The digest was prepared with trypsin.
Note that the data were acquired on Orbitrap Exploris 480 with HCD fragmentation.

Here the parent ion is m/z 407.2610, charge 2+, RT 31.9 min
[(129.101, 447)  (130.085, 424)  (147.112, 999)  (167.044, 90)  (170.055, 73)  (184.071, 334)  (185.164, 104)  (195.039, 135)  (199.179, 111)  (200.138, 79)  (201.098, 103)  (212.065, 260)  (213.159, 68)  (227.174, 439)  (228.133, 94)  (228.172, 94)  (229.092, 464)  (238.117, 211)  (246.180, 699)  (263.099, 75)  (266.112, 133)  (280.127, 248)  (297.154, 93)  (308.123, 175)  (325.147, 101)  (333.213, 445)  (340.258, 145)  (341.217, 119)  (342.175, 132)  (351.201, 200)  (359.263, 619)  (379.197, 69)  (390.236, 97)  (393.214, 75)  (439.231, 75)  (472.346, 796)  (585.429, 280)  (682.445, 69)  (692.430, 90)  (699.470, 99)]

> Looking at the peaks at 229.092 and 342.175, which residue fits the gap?
Between the peaks lies a gap of 113.083, matching leucine or isoleucine (L/I), for which the residue mass is 113.084.

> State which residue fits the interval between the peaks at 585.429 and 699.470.
Gap 114.041: asparagine (N), residue mass 114.043.

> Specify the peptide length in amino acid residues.
It contains 7 residues.

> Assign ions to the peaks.
- y1 +K, 147.11
- y2 +V, 246.18
- y3 +L, 359.26
- y4 +L, 472.35
- y5 +I, 585.43
- y6 +N, 699.47
- b2 +NN, 229.09
- b3 +I, 342.18
- y1-H2O, 129.10
- y1-NH3, 130.09
- y6-NH3, 682.45
- b2-NH3, 212.07
- b3-NH3, 325.15
- a2, 201.10
- int LV-CO, 185.16
- int IL-CO, 199.18
- int NI-CO, 200.14
- int LV, 213.16
- int IL, 227.17
- int NI, 228.13
- int ILL, 340.26
- int NIL, 341.22

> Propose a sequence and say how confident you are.
NNILLVK
Assignment confidence: 99%
Close rivals: n/a

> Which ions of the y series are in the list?
y1, y2, y3, y4, y5 and y6.